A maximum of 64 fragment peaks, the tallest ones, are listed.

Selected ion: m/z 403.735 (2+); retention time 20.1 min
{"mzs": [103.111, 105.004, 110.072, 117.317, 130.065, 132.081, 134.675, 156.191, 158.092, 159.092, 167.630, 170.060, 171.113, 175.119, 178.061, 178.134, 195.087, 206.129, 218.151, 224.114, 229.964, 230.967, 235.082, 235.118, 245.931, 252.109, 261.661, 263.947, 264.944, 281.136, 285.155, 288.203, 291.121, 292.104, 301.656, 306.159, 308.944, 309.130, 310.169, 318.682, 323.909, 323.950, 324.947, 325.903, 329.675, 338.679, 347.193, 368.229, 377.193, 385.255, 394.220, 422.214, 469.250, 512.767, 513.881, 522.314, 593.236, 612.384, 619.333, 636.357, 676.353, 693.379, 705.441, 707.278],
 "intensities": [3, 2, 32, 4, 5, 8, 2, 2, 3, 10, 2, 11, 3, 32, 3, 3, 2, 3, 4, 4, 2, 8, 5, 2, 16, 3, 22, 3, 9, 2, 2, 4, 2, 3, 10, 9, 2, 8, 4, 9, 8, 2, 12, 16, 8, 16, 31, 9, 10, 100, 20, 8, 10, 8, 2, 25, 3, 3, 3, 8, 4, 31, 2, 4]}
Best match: LGNHPIR
ID confidence: confident
Modifications: none; Formula: C35H59N13O9; Calculated monoisotopic mass: 805.4559 Da; Cleavages seen: 6 of 6; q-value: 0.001; Protein's organism: Homo sapiens
What each peak is: 385.255: y_3, 175.119: y_1, 110.072: immonium H, 693.379: y_6, 347.193: y_6^2, 522.314: y_4, 261.661: y_4^2, 394.220: a_4, 338.679: y_6-NH3^2, 318.682: y_5^2, 368.229: y_3-NH3, 422.214: b_4, 309.130: int(GNH), 636.357: y_5, 224.114: int(NH-CO), 676.353: y_6-NH3, 288.203: y_2, 310.169: y_5-NH3^2, 171.113: b_2, 252.109: int(NH), 619.333: y_5-NH3, 158.092: y_1-NH3, 285.155: b_3, 235.118: int(HP)

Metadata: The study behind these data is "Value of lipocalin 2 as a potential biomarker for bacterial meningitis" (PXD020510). Sample species: Homo sapiens. Digested with trypsin. Note that the instrument was Q Exactive HF.